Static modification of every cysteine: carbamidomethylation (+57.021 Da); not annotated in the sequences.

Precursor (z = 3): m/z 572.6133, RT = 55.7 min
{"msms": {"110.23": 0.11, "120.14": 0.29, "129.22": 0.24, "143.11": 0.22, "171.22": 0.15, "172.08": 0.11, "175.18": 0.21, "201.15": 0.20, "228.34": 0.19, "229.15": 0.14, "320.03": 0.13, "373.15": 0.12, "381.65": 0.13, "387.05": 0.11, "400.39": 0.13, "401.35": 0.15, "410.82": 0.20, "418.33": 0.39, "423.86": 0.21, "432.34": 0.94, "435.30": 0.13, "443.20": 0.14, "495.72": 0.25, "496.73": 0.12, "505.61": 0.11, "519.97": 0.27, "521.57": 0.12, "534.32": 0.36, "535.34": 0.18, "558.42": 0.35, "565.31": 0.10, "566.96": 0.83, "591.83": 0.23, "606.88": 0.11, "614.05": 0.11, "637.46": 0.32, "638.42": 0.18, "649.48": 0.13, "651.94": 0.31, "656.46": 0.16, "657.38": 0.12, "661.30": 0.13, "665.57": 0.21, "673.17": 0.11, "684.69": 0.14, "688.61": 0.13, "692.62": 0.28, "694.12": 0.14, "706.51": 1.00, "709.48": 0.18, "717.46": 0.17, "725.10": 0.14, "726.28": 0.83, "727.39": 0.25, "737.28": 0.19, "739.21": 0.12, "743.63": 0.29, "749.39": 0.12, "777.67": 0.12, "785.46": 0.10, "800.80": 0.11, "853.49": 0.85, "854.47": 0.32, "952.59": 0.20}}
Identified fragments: no ion series assigned
Peptide: none found
Observed mass: 1714.818 Da

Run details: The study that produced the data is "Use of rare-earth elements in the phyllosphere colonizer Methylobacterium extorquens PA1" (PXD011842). Sample: Methylorubrum extorquens PA1. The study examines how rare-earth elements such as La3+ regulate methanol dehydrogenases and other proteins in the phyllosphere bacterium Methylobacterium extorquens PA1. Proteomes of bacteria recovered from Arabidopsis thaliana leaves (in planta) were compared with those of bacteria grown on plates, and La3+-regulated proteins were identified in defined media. Experimental condition: strain: PA1; material: bacterial cells. The protein sample was treated with trypsin for digestion. These are HCD spectra acquired on Orbitrap Fusion. MS2 resolution: low (0.5 m/z tolerance).